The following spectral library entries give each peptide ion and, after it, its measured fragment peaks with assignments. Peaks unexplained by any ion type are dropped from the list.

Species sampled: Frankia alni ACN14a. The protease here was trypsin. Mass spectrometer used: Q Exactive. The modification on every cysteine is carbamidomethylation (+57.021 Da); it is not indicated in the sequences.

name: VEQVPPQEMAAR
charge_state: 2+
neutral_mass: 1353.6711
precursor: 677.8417
peak_mz	relative abundance (%)	Annotation
101.072	21	imm. Q
112.087	1	imm. R-NH3
175.119	20	y(1)
200.140	12	int. QV-CO
201.123	9	a(2)
228.135	4	int. QV
229.118	16	b(2)
240.098	4	int. EQ-H2O
258.109	6	int. EQ
329.185	1	a(3)
357.177	48	b(3)
401.700	6	y(7)^2
428.253	4	a(4)
448.239	2	y(4)
450.224	44	y(8)^2
456.248	5	b(4)
705.343	2	y(6)
802.392	10	y(7)
882.423	5	y(8)-NH3
899.440	100	y(8)
998.506	8	y(9)
1126.579	4	y(10)
Estimated confidence: 99%

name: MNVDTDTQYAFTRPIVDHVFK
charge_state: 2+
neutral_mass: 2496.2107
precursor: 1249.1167
peak_mz	relative abundance (%)	Annotation
209.139	13	int. HV-CO
214.119	4	int. NV
229.065	4	b(2)-NH3
237.135	25	int. HV
246.091	46	b(2)
253.092	9	int. DH
294.180	32	y(2)
345.158	13	b(3)
352.160	14	int. VDH
384.202	4	int. HVF
393.252	20	y(3)
460.184	12	b(4)
530.310	84	y(4)
543.224	3	b(5)-H2O
561.229	9	b(5)
562.299	3	int. PIVDH
645.333	13	y(5)
676.259	5	b(6)
744.401	5	y(6)
759.296	5	b(7)-H2O
760.277	4	b(7)-NH3
777.304	5	b(7)
887.348	5	b(8)-H2O
905.370	9	b(8)
911.491	42	y(15)^2
954.542	16	y(8)
968.983	3	y(16)^2
1010.524	10	y(17)-H2O^2
1019.526	41	y(17)^2
1043.991	3	b(18)-H2O^2
1044.484	10	b(18)-NH3^2
1052.991	60	b(18)^2
1068.438	10	b(9)
1077.034	13	y(18)^2
1093.524	5	b(19)-H2O^2
1094.011	10	b(19)-NH3^2
1102.533	46	b(19)^2
1110.635	11	y(9)
1117.553	5	y(19)-H2O^2
1126.570	11	y(19)^2
1176.053	20	b(20)^2
1211.681	15	y(10)
1240.104	51	precursor-H2O^2
1358.769	17	y(11)
1429.792	36	y(12)
1543.677	18	b(13)
1575.824	5	y(13)-NH3
1592.863	29	y(13)
1720.912	10	y(14)
1753.828	10	b(15)
1821.960	15	y(15)
1852.876	17	b(16)
1937.006	5	y(16)
1949.890	4	b(17)-H2O
1967.922	100	b(17)
2038.029	4	y(17)
2104.966	13	b(18)
2153.081	4	y(18)
Estimated confidence: 99%